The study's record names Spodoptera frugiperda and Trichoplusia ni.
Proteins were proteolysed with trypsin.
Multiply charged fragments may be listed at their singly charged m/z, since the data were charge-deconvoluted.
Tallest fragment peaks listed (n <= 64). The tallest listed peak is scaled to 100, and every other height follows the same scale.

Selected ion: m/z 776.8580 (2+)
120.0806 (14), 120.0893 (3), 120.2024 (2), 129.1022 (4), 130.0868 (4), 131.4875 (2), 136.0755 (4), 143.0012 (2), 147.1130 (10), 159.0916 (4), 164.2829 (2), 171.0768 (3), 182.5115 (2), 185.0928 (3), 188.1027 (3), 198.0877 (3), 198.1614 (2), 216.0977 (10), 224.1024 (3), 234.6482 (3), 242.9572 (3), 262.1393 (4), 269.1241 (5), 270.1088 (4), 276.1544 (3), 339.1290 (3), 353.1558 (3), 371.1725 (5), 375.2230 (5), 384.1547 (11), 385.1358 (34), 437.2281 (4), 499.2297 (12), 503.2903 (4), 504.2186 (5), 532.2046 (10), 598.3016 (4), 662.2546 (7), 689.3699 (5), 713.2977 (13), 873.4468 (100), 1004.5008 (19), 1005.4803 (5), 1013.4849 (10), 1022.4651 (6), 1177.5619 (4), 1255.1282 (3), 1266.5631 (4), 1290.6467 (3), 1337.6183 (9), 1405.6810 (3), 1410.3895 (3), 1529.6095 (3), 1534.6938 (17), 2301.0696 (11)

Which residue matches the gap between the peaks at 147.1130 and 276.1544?
The interval measures 129.0414 and matches glutamate (E), residue mass 129.0426.

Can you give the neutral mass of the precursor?
That works out to 1551.701 Da: (m/z − 1.00728) × 2.

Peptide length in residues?
The peptide has 13 residues.

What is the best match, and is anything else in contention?
1) QSADFMPSWQVEK (confidence 99%)

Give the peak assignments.
147.11 = y_1 +K, 276.15 = y_2 +E, 375.22 = y_3 +V, 503.29 = y_4 +Q, 689.37 = y_5 +W, 873.45 = y_7 +PS, 437.23 = y_7^2, 1004.50 = y_8 +M, 1266.56 = y_10 +DF, 1337.62 = y_11 +A, 216.10 = b_2 +QS, 129.10 = y_1-H2O, 130.09 = y_1-NH3, 198.09 = b_2-H2O, 269.12 = b_3-H2O, 270.11 = b_3-NH3, 384.15 = b_4-H2O, 385.14 = b_4-NH3, 532.20 = b_5-NH3, 662.25 = b_6-H2O, 188.10 = a_2, 185.09 = int(PS), 371.17 = int(PSW), 499.23 = int(PSWQ), 598.30 = int(PSWQV), 120.08 = Imm-F, 159.09 = Imm-W

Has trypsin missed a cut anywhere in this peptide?
None.

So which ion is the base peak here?
The ion at m/z 873.4468 is y_7, corresponding to the last 7 residues (PSWQVEK), charge 1+.